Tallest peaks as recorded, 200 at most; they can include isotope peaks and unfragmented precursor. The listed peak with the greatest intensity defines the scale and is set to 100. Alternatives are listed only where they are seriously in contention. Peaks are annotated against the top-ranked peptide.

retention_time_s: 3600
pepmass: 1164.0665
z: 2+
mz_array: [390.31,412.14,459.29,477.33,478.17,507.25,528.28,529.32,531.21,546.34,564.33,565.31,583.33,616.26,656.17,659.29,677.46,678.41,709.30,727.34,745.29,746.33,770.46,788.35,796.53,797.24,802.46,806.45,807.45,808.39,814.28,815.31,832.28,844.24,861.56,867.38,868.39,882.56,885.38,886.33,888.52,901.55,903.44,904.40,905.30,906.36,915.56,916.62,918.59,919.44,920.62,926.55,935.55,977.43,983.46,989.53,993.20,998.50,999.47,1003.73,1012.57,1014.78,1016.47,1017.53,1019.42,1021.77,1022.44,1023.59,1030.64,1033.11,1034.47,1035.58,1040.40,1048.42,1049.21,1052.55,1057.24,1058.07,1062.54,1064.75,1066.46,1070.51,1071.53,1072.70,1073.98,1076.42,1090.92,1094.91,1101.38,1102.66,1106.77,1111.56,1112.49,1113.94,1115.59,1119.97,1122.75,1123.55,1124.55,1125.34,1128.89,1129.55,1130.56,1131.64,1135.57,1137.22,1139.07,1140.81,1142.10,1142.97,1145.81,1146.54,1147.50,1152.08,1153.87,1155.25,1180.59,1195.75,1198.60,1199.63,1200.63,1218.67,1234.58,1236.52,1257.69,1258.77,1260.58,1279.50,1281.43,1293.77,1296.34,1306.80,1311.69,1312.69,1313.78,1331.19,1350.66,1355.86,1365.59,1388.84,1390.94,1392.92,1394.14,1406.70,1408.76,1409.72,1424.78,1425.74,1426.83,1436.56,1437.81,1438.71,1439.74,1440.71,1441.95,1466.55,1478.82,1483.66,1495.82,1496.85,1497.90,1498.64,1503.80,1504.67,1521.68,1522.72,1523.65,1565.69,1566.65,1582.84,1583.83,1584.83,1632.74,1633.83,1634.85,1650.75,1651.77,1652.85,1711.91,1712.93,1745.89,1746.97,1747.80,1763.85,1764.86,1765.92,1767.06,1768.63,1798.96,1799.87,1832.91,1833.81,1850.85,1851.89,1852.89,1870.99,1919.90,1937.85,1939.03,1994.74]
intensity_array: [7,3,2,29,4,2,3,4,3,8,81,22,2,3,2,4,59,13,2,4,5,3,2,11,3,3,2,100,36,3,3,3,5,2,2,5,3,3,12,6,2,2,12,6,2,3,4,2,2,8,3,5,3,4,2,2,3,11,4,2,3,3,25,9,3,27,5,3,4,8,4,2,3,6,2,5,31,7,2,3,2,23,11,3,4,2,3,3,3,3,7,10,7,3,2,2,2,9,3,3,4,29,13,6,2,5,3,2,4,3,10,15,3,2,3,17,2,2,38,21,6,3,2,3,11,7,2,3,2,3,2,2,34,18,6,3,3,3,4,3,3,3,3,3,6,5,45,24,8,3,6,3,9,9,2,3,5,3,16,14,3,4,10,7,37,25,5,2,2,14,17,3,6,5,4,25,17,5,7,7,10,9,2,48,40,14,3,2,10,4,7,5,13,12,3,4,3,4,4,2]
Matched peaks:
mz,ion
390.31,y4+
477.33,y5+ +S
564.33,y6+ +S
677.46,y7+ +L
806.45,y8+ +E
919.44,y9+ +I
1070.51,y10+ +C[+47.9847]
1198.60,y11+ +K
1311.69,y12+ +L
1424.78,y13+ +L
1495.82,y14+ +A
1582.84,y15+ +S
1711.91,y16+ +E
1798.96,y17+ +S
1021.77,y20++ +GDA
1057.24,y21++ +A
529.32,b6+
616.26,b7+ +S
745.29,b8+ +E
832.28,b9+ +S
903.44,b10+ +A
1016.47,b11+ +L
1129.55,b12+ +L
1257.69,b13+ +K
1521.68,b15+ +C[+47.9847]I
1650.75,b16+ +E
1763.85,b17+ +L
1850.85,b18+ +S
1937.85,b19+ +S
459.29,y5-H2O+
546.34,y6-H2O+
788.35,y8-H2O+
901.55,y9-H2O+
1052.55,y10-H2O+
1180.59,y11-H2O+
1293.77,y12-H2O+
1478.82,y14-NH3+
727.34,b8-H2O+
814.28,b9-H2O+
885.38,b10-H2O+
998.50,b11-H2O+
1111.56,b12-H2O+
1503.80,b15-H2O+
1632.74,b16-H2O+
1745.89,b17-H2O+
1832.91,b18-H2O+
1919.90,b19-H2O+
1155.25,parent-H2O++
478.17,y5+ iso1
565.31,y6+ iso1
678.41,y7+ iso1
746.33,b8+ iso1
807.45,y8+ iso1
886.33,b10-H2O+ iso1
904.40,b10+ iso1
920.62,y9+ iso1
999.47,b11-H2O+ iso1
1017.53,b11+ iso1
1071.53,y10+ iso1
1112.49,b12-H2O+ iso1
1130.56,b12+ iso1
1199.63,y11+ iso1
1258.77,b13+ iso1
1312.69,y12+ iso1
1425.74,y13+ iso1
1496.85,y14+ iso1
1522.72,b15+ iso1
1651.77,b16+ iso1
1712.93,y16+ iso1
1746.97,b17-H2O+ iso1
1764.86,b17+ iso1
1799.87,y17+ iso1
1851.89,b18+ iso1
1939.03,b19+ iso1
Possible sequences:
#1 DVAGDASESALLKC[+47.9847]IELSSGSVK - 90%
PTMs: trioxidation on C14; Formula: C95H163N25O40S; Mass error: -1.1 ppm; Intensity explained: 72%; Cleavages seen: 16 of 22; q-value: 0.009; Source protein: Sodium/potassium-transporting ATPase subunit alpha-3 (Atp1a3, Q6PIC6); Residues: 436-458; Protein's organism: Mus musculus; Stretches of unproven order: D1-V2, G4-A6, G20-K23

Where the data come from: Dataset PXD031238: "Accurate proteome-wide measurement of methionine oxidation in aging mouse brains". Source species: Mus musculus. The sample: strain: C57BL/6; material: brain cortex. For digestion, trypsin was used. MS2 spectra: CID, acquired on Orbitrap Fusion Lumos. Low-resolution MS/MS; allow 0.5 m/z on fragment masses.